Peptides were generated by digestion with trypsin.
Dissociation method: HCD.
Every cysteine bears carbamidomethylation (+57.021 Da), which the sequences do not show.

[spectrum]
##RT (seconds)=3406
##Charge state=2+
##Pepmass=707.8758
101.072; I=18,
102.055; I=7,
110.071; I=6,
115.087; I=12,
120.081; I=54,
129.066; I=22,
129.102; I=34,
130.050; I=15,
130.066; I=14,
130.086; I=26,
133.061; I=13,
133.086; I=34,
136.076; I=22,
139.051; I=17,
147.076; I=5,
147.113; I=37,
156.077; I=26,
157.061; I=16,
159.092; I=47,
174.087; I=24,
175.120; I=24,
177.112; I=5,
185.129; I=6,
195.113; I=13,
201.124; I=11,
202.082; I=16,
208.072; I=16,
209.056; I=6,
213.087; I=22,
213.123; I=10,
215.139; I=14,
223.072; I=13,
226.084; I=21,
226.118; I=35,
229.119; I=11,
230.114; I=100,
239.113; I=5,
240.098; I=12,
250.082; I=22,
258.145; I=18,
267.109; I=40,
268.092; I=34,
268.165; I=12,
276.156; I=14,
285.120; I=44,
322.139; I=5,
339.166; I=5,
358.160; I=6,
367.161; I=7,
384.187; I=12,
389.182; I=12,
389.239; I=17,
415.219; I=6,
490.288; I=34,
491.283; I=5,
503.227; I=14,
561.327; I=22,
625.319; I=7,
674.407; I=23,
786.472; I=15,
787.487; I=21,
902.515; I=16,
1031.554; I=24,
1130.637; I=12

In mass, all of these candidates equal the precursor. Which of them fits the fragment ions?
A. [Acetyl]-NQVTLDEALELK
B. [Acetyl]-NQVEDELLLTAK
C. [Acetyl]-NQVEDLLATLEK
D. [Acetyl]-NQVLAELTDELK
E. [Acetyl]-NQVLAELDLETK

Option: C; peptide: [Acetyl]-NQVEDLLATLEK.

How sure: confident
Peak assignments: {"b2": 285.120, "b2-H2O": 267.109, "y1": 147.113, "y1-H2O": 129.102, "b2-NH3": 268.092, "y4": 490.288, "y1-NH3": 130.086, "y9": 1031.554, "y6": 674.407, "y5": 561.327, "a1": 129.066, "y7": 787.487, "y2-H2O": 258.145, "imm(Q)": 101.072, "y3": 389.239, "b1": 157.061, "y8": 902.515, "y2": 276.156, "y10": 1130.637, "b3": 384.187, "imm(E)": 102.055, "b3-NH3": 367.161, "int. EDL": 358.160, "int. ATLE": 415.219}